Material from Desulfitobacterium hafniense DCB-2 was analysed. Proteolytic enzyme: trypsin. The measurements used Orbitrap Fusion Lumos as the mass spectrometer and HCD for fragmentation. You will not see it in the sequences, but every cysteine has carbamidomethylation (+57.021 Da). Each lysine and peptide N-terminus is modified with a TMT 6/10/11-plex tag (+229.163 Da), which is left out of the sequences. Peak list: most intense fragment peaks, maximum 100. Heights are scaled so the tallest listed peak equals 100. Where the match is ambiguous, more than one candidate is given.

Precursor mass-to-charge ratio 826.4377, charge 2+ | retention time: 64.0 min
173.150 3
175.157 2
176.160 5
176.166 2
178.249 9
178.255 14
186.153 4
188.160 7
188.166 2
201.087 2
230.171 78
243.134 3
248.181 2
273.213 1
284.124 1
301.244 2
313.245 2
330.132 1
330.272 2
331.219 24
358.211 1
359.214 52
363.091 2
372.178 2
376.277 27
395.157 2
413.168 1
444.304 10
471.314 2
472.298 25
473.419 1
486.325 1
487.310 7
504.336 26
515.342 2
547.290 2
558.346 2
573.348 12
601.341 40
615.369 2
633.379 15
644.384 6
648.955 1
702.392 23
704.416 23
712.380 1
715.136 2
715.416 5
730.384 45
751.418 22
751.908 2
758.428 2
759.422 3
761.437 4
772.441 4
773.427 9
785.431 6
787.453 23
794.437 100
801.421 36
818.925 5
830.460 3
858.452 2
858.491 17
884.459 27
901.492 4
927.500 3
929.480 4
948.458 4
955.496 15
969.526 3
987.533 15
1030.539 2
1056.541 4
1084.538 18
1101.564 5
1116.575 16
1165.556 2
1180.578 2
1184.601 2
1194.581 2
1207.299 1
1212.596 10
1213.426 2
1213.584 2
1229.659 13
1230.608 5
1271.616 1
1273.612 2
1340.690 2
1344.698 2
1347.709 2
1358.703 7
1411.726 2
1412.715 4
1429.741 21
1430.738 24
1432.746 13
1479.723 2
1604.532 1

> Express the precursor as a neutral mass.
Neutral mass = 2 × (m/z − 1.00728) = 1650.861 Da.

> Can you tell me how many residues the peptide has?
A total of 10 residues.

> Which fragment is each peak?
y1: 376.277
y2: 504.336
y3: 633.379
y4: 704.416
y8: 1180.578
b1: 359.214
b2: 472.298
b3: 601.341
b4: 730.384
b5: 801.421
b6: 948.458
y2-18: 486.325
y2-17: 487.310
y3-18: 615.369
y5-64: 787.453
y6-64: 858.491
y7-64: 987.533
y8-64: 1116.575
y9-64: 1229.659
b4-18: 712.380
b6-64: 884.459
b7-64: 955.496
b8-64: 1084.538
b9-64: 1212.596
a1: 331.219
a2: 444.304
a3: 573.348
a4: 702.392
a5: 773.427
p-64^2: 794.437
int(EEA): 330.132
int(LEE): 372.178
intact tag: 230.171

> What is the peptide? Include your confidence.
ELEEAM(ox)AEQK 99%

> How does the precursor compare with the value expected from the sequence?
The calculated m/z comes out at 826.4343, for an error of +4.1 ppm.

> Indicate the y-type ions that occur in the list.
y1, y2, y3, y4 and y8.

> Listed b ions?
b1, b2, b3, b4, b5 and b6.